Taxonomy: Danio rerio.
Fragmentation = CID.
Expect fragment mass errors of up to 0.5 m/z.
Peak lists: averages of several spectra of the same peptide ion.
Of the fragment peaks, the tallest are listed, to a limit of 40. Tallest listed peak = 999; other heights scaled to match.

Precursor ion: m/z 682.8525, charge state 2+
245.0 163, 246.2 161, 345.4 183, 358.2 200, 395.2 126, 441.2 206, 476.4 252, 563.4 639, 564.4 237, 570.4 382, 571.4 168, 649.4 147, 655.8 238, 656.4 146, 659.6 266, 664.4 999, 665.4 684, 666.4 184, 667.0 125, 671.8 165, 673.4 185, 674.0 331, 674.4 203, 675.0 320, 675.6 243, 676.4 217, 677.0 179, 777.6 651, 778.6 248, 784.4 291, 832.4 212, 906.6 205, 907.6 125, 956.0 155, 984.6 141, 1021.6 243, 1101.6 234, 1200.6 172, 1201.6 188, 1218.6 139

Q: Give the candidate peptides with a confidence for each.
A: ETLDELTSMVVK 0.99

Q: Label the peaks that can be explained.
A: 345.4 y3 +VVK, 476.4 y4 +M, 563.4 y5 +S, 664.4 y6 +T, 777.6 y7 +L, 906.6 y8 +E, 1021.6 y9 +D, 1218.6 b11, 441.2 b4-H2O, 570.4 b5-H2O, 784.4 b7-H2O, 1101.6 b10-H2O, 1200.6 b11-H2O, 674.0 prec-H2O++, 564.4 y5 isotope, 571.4 b5-H2O isotope, 778.6 y7 isotope, 907.6 y8 isotope

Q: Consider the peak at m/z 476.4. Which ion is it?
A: The annotation at m/z 476.4 is y4, which stands for the last 4 residues (MVVK), charge 1+.